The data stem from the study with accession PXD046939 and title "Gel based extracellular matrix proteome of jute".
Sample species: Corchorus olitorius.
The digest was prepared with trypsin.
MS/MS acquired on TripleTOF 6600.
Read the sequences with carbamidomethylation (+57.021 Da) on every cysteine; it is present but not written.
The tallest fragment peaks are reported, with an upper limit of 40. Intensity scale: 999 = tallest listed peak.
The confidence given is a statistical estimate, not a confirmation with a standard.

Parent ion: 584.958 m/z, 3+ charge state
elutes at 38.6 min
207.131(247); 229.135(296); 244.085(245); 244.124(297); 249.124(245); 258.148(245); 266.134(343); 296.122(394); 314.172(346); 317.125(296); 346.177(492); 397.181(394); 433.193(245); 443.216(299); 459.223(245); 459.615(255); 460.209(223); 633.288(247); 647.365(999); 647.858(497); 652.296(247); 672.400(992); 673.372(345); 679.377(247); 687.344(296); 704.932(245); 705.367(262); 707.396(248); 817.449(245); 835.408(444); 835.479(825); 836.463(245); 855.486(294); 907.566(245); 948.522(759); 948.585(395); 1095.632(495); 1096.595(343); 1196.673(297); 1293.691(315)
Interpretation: DGATDPTFLYFAHGLK, probability 0.90
Modified residues: none | Molecular formula: C82H117N19O24 | Matched intensity: 43% | Protein match: Mss4-like protein (COLO4_13853, A0A1R3JUI9) | Protein positions: 149-164 | Measured neutral mass: 1751.852 Da | Order not shown by the fragments: D1-A3, T4-D5, F11-K16
Identified fragments:
| m/z | ion |
|---|---|
| 672.400 | y6 |
| 835.479 | y7 |
| 948.522 | y8 |
| 1095.632 | y9 |
| 1196.673 | y10 |
| 1293.691 | y11 |
| 647.365 | y11²⁺ |
| 244.085 | b3 |
| 266.134 | internal-AHG |
| 346.177 | internal-PTF |
| 647.858 | y11²⁺+i |